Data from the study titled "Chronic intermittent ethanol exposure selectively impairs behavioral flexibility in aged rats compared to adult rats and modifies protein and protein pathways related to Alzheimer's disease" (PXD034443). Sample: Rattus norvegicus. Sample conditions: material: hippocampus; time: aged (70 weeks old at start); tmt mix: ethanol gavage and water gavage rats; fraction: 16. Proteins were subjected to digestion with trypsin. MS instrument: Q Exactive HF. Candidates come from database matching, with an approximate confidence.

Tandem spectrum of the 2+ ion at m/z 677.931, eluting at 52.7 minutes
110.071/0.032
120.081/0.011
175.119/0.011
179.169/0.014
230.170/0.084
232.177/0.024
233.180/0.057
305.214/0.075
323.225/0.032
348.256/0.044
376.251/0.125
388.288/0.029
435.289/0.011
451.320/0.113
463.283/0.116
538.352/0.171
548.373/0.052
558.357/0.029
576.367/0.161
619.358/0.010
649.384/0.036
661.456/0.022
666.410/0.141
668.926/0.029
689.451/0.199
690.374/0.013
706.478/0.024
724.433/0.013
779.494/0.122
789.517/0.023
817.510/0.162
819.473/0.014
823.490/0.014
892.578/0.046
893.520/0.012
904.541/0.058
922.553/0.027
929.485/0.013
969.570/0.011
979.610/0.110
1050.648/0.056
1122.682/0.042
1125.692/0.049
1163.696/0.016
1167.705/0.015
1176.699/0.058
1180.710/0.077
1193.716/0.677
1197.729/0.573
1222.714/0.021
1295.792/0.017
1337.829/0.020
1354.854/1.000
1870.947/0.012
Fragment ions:
tag ion: 305.214
a1: 348.256
b1: 376.251
a2: 435.289
y1: 451.320
b2: 463.283
y2: 538.352
a3: 548.373
b3-H2O: 558.357
b3: 576.367
y3-NH3: 649.384
a4: 661.456
y3: 666.410
precursor-H2O^2+: 668.926
b4: 689.451
y4: 779.494
a5: 789.517
b5: 817.510
y5: 892.578
b6: 904.541
y6: 979.610
precursor: 1354.854
Best match: (tmtpro)-ASLLQSK(tmtpro) [99%]
PTMs: a TMTpro tag on the N-terminus and a TMTpro tag on K7 | Elemental formula: C48[13C]14H109N11[15N]4O17 | Explained intensity: 58% | Backbone bonds with an ion: 6 of 6 | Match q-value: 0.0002 | From protein: EFR3 homolog B (Efr3b, A0A8I5ZM57) | Residues: 767-773 | Organism: Rattus norvegicus | Order not shown by the fragments: none